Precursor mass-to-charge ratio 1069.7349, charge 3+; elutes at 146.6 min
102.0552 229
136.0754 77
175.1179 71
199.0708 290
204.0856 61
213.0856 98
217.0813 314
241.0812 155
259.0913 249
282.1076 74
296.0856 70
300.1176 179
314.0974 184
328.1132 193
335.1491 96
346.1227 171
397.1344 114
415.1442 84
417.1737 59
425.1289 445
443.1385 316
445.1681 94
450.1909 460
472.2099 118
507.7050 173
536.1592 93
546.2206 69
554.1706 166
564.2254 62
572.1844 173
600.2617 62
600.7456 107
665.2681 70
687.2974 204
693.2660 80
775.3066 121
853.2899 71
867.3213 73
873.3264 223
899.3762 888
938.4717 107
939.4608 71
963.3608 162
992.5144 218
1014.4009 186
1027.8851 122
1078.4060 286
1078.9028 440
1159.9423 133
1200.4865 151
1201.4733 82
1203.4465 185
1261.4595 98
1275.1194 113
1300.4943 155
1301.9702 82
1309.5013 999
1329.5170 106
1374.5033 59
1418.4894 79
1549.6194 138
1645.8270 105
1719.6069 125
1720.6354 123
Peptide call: QDSEEPDSYTEC(+57.02)TDGYEWDPDSQHC(+57.02)R picked at isotope +1 (fairly confident)
Formula: C130H180N36O56S2
Share of listed intensity explained: 74%
Bond coverage: 16 of 25
From protein: EGF-containing fibulin-like extracellular matrix protein 2 (EFEMP2, O95967)
Assignments:
- 102.06: immonium E
- 136.08: immonium Y
- 175.12: y(1)
- 199.07: internal SE-H2O
- 213.09: internal PD
- 217.08: internal SE
- 241.08: internal EE-H2O
- 259.09: internal EE
- 282.11: internal PDS-H2O
- 300.12: internal PDS
- 314.10: b(3)-NH3
- 328.11: internal DPD
- 335.15: y(2)
- 346.12: internal SEE
- 415.14: internal DPDS
- 443.14: b(4)-NH3
- 450.19: y(7)(2+)
- 472.21: y(3)
- 507.71: y(8)(2+)
- 564.23: internal PDSYT
- 572.18: b(5)-NH3
- 600.26: y(4)
- 600.75: y(9)(2+)
- 665.27: y(10)(2+)
- 687.30: y(5)
- 775.31: y(12)(2+)
- 899.38: y(7)
- 963.36: y(15)(2+)
- 1014.40: y(8)
- 1027.89: y(16)(2+)
- 1078.41: y(17)(2+)
- 1078.90: y(17)(2+) isotope
- 1159.94: y(18)(2+)
- 1200.49: y(9)
- 1203.45: y(19)(2+)
- 1300.49: y(21)-H2O(2+)
- 1309.50: y(21)(2+)
- 1329.52: y(10)
- 1549.62: y(12)

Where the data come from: Species: Homo sapiens. The sample: fraction: 03. How were the ions fragmented? By HCD.